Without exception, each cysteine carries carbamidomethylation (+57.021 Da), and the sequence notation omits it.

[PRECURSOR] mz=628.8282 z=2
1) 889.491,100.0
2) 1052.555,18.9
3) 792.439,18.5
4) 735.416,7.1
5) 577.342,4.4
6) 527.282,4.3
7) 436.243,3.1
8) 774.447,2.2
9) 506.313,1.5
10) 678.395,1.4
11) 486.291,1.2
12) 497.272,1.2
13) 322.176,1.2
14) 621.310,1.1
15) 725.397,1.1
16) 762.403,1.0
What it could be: {"GFYPGGTAIAFR": "very strong, 99%"}
Chemical formula: C60H85N15O15; Calculated mass: 1255.6350 Da; Precursor mass error: +5.5 ppm; Backbone bonds with an ion: 7 of 11; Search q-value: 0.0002; Protein: Mitochondrial DNA replication protein YHM2 (AM587_10017517, W2LNE2); Taxon: Phytophthora nicotianae; Measured neutral mass: 1255.642 Da; Order taken from the database: G1-F2, I9-R12
Peak identities: 436.243 y_9-H2O^2; 497.272 internal PGGTAI; 506.313 y_4; 577.342 y_5; 678.395 y_6; 735.416 y_7; 792.439 y_8; 889.491 y_9; 1052.555 y_10

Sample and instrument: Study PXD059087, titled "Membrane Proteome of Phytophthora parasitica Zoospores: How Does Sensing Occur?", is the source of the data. Taxon: Phytophthora nicotianae. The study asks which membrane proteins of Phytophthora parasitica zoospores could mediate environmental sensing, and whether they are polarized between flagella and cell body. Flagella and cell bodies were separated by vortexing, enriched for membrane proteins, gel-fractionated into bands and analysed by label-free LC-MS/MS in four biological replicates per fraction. The sample: material: zoospore flagella membrane fraction; time: zoospore stage; medium: V8 liquid medium, then 2% water agar for 7 days, zoospores released in water; extract: membrane-enriched (Mem-PER), SDS-PAGE gel band in-gel tryptic digest. enzyme=trypsin. Tandem mass spectra were obtained on timsTOF Pro.